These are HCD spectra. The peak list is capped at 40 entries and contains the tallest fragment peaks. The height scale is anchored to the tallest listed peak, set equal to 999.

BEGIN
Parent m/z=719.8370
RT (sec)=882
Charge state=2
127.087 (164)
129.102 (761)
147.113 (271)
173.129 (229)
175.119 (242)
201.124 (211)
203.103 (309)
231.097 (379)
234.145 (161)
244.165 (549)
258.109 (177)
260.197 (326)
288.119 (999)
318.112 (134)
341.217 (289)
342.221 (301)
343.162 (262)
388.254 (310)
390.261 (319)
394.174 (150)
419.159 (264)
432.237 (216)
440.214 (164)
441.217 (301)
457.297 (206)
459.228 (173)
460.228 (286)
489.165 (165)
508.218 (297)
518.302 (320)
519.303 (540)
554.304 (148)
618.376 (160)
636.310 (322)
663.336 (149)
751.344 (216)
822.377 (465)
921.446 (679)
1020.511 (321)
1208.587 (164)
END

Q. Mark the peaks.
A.
m/z 147.113: y1+ +K
m/z 234.145: y2+ +S
m/z 394.174: y3+ +C(cam)
m/z 508.218: y4+ +N
m/z 636.310: y5+ +K
m/z 751.344: y6+ +D
m/z 822.377: y7+ +A
m/z 921.446: y8+ +V
m/z 1020.511: y9+ +V
m/z 1208.587: y11+ +GM
m/z 231.097: b2+ +TE
m/z 288.119: b3+ +G
m/z 419.159: b4+ +M
m/z 129.102: y1-H2O+
m/z 203.103: a2+
m/z 318.112: int(EGM)

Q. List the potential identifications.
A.
1) TEGMVVADKNC(cam)SK	very strong, 99%

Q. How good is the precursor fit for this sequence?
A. Compared with the calculated m/z (719.8369), the error amounts to +0.2 ppm.